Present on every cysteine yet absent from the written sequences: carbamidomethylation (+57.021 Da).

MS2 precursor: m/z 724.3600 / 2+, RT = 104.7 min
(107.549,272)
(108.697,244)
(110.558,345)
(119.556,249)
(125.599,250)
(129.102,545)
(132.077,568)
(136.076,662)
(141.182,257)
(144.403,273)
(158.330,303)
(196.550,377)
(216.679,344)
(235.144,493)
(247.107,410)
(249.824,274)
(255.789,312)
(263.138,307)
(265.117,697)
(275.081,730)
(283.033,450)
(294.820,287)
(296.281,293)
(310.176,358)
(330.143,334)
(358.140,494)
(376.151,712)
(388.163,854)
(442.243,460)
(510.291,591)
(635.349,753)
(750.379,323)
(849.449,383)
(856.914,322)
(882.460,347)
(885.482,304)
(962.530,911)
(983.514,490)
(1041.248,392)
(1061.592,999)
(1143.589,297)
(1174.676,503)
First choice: EYTATQLMSLYK
Estimated confidence: 90%
Runners-up: none close
Calculated monoisotopic mass: 1446.7065 Da
Precursor error: -0.7 ppm
Share of listed intensity explained: 23%
Bonds covered: 4 of 11
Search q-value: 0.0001
Peak annotations:
129.102 y1-H2O
136.076 Imm-Y
265.117 a2
310.176 y2
376.151 b3-H2O
510.291 y4
882.460 y7
983.514 y8
Apparently also in the isolation window: NCIVLVDSLPYR [z=2] - b2 275.081, b3 388.163, y5 635.349, y6 750.379, y7 849.449, y8 962.530, y9 1061.592, y10 1174.676

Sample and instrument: Organism of origin: Sparus aurata. Proteins were subjected to digestion with trypsin. Instrument | Q Exactive.